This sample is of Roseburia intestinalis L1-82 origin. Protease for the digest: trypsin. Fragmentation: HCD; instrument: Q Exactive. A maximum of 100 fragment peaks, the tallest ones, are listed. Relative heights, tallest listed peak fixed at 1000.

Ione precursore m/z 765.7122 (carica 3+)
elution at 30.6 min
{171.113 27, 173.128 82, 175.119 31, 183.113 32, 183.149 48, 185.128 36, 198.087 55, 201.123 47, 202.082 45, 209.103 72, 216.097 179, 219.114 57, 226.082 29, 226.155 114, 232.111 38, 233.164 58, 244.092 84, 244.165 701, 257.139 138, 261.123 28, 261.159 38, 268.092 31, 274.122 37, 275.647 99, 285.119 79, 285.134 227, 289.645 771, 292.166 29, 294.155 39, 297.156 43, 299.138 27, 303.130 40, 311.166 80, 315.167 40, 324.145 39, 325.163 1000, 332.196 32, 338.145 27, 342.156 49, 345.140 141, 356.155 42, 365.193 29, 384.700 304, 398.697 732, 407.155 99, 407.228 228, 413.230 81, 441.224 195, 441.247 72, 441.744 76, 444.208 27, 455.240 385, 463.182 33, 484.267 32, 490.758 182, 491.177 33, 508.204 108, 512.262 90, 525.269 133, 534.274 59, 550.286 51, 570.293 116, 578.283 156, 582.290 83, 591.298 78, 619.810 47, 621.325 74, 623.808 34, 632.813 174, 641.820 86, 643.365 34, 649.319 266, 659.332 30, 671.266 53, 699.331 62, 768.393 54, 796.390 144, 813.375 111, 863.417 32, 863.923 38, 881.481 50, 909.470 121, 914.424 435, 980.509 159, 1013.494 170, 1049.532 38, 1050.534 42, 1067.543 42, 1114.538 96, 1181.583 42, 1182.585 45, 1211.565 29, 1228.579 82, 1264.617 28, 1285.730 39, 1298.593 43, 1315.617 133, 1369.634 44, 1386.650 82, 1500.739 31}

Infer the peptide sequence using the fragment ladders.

Precursor at m/z 765.7122 and 3+, hence neutral mass 2294.115 Da.

y ions in order from the C-terminus, measured from water plus a proton (19.018):
y2 244.165: +225.147 = a gap consistent with K + P
y3 407.228: +163.063 = Y
y4 570.293: +163.065 = Y
y5 699.331: +129.038 = E
y6 813.375: +114.044 = N
y7 914.424: +101.049 = T
y8 1013.494: +99.070 = V
y9 1114.538: +101.044 = T
y10 1228.579: +114.041 = N
y11 1315.617: +87.038 = S
y12 1386.650: +71.033 = A
Final y -> MH+: 908.47 = a stretch that the mass alone does not identify

b ladder (N-terminus first), start = proton (1.007):
b2 285.134: +284.127 = a gap consistent with F + H
b3 342.156: +57.022 = G
b4 441.224: +99.068 = V
b5 578.283: +137.059 = H
b6 649.319: +71.036 = A
b7 796.390: +147.071 = F
b8 909.470: +113.080 = L/I
b9 980.509: +71.039 = A
b10 1067.543: +87.034 = S
b11 1181.583: +114.040 = N

Combined: (284.127 Da)GVHAFLASNTVTNEYY(225.147 Da). These steps give only the mass of each gap. Mass does not tell L from I, so L stands for either.

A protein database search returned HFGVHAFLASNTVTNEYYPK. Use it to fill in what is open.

Gap 284.127 -> HF (284.127)
Gap 225.147 -> PK (225.148)
Total: 2294.112 Da calculated, 2294.115 Da from the precursor.

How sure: 99%
Explained peaks: internal TV-CO = 173.128 | internal TV-H2O = 183.113 | internal LA = 185.128 | internal NT-H2O = 198.087 | internal TV = 201.123 | internal SN = 202.082 | internal HA = 209.103 | internal NT = 216.097 | internal AF = 219.114 | internal NE-H2O = 226.082 | y2-H2O = 226.155 | internal FL-CO = 233.164 | internal NE = 244.092 | y2 = 244.165 | a2 = 257.139 | internal YP = 261.123 | internal FL = 261.159 | internal SNT-H2O = 285.119 | b2 = 285.134 | b5++ = 289.645 | internal GVH = 294.155 | internal NTV-H2O = 297.156 | internal SNT = 303.130 | internal NTV = 315.167 | b3-H2O = 324.145 | b6++ = 325.163 | internal AFL = 332.196 | b3 = 342.156 | internal TNE = 345.140 | internal GVHA = 365.193 | b7++ = 398.697 | internal NEY = 407.155 | y3 = 407.228 | a4 = 413.230 | b4 = 441.224 | internal VTNE = 444.208 | b8++ = 455.240 | b9++ = 490.758 | internal TNEY = 508.204 | b10-H2O++ = 525.269 | b10++ = 534.274 | a5 = 550.286 | y4 = 570.293 | b5 = 578.283 | b11-H2O++ = 582.290 | b11++ = 591.298 | a6 = 621.325 | b12-H2O++ = 632.813 | b12++ = 641.820 | b6 = 649.319 | y5 = 699.331 | a7 = 768.393 | b7 = 796.390 | y6 = 813.375 | b16++ = 863.417 | b16++ M+1 = 863.923 | a8 = 881.481 | b8 = 909.470 | y7 = 914.424 | b9 = 980.509 | y8 = 1013.494 | b10-H2O = 1049.532 | b10-H2O M+1 = 1050.534 | b10 = 1067.543 | y9 = 1114.538 | b11 = 1181.583 | b11 M+1 = 1182.585 | y10-NH3 = 1211.565 | y10 = 1228.579 | b12-H2O = 1264.617 | y11-NH3 = 1298.593 | y11 = 1315.617 | y12-NH3 = 1369.634 | y12 = 1386.650